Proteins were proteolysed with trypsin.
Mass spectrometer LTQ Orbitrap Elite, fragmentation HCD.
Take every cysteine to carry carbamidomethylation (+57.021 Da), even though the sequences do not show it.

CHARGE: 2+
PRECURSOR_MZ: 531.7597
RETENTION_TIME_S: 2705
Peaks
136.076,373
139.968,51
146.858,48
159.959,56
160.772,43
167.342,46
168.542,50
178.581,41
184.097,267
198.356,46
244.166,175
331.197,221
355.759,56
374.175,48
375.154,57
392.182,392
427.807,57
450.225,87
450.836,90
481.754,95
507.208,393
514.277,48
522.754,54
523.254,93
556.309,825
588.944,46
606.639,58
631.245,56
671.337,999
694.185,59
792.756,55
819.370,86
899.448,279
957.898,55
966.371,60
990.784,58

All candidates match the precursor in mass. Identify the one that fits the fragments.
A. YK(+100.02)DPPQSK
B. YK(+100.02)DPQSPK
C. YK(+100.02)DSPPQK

(B)

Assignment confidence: 0.99
Fragment matches: immonium Y (136.08) | y2 (244.17) | y3 (331.20) | b2-H2O (374.18) | b2-NH3 (375.15) | b2 (392.18) | y7^2+ (450.23) | b3 (507.21) | prec-H2O^2+ (522.75) | y5 (556.31) | y6 (671.34) | y7 (899.45)